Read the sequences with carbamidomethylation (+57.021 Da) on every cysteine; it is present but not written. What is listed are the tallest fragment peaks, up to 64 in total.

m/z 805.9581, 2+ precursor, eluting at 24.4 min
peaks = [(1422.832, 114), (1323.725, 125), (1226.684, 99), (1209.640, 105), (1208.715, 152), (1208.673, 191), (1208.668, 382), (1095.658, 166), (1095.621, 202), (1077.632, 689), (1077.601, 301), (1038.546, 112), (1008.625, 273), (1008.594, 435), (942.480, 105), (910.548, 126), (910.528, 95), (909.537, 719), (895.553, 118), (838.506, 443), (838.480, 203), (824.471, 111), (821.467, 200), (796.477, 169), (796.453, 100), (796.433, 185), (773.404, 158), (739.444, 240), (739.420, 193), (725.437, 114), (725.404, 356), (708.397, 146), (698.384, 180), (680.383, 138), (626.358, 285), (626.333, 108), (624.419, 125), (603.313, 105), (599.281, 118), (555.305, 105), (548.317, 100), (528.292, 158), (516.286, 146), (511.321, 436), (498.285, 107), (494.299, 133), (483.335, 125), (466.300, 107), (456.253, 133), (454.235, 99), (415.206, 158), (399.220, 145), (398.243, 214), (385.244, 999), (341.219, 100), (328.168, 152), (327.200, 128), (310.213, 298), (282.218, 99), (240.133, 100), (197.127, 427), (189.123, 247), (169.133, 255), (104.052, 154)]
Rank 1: IAVNILDVAVSMPVIG, 99%
Formula: C73H127N17O21S; Calculated mass: 1609.9113 Da; Precursor error: -6.0 ppm; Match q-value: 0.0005; Order not shown by the fragments: I1-N4, I15-G16
Peak annotations: 189.123 -> y2; 385.244 -> y4; 516.286 -> y5; 603.313 -> y6; 398.243 -> b4; 511.321 -> b5; 624.419 -> b6; 739.444 -> b7; 838.506 -> b8; 909.537 -> b9; 1008.594 -> b10; 1095.658 -> b11; 1226.684 -> b12; 1323.725 -> b13; 494.299 -> b5-NH3; 821.467 -> b8-NH3; 1077.632 -> b11-H2O; 1208.673 -> b12-H2O; 1209.640 -> b12-NH3; 169.133 -> int PV-CO; 197.127 -> int PV; 310.213 -> int PVI; 327.200 -> int VNI; 328.168 -> int MPV; 341.219 -> int NIL; 104.052 -> immonium M; 910.548 -> b9 M+1

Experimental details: Protease used: trypsin. Mass spectrometer used: TripleTOF 5600.